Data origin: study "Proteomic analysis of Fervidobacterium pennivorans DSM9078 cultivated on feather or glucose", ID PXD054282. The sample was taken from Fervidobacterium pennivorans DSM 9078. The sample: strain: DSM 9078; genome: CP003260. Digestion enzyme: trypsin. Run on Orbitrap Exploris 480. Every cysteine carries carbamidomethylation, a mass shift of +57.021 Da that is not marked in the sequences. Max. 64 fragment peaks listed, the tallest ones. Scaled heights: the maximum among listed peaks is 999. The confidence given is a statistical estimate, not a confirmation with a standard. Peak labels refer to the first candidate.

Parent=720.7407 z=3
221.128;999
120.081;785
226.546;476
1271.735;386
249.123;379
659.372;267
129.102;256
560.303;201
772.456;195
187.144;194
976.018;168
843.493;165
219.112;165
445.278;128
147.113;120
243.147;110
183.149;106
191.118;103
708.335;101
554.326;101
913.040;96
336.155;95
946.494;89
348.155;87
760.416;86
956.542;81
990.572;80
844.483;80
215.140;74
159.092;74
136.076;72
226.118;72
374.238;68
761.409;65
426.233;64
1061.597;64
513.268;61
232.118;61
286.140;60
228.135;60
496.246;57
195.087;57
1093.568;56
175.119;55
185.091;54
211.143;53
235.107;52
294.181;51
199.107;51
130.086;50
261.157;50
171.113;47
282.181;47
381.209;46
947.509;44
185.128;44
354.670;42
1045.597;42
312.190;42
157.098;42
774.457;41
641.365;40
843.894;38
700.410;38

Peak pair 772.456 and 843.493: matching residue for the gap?
Delta = 71.037; match: alanine (A) (residue mass 71.037).

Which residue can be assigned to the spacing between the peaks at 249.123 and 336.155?
The interval measures 87.032 and matches serine (S), residue mass 87.032.

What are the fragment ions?
147.113 (y1); 374.238 (y3); 445.278 (y4); 560.303 (y5); 659.372 (y6); 772.456 (y7); 843.493 (y8); 1061.597 (y10); 1271.735 (y12); 913.040 (y17^2+); 956.542 (y18^2+); 249.123 (b2); 336.155 (b3); 129.102 (y1-18); 130.086 (y1-17); 641.365 (y6-18); 221.128 (a2); 157.098 (int SP-28); 171.113 (int PT-28); 183.149 (int PI-28); 185.091 (int SP); 185.128 (int IA); 187.144 (int TL-28); 191.118 (int AF-28); 199.107 (int PT); 211.143 (int PI); 215.140 (int TL); 219.112 (int AF); 228.135 (int LN); 235.107 (int FS); 243.147 (int NK); 282.181 (int PIA); 286.140 (int SPT); 294.181 (int PTL-18); 312.190 (int PTL); 426.233 (int PTLN); 554.326 (int PTLNK); 120.081 (imm F)

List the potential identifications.
TFSPTLNKPIAFALVDANIK, probability 0.99

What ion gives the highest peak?
It is a2 at m/z 221.128: the first 2 residues (TF), charge 1+, minus CO.

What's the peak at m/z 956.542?
Ion: y18^2+. m/z: 956.542. Corresponds to the last 18 residues (SPTLNKPIAFALVDANIK), charge 2+.

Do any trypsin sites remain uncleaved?
None present.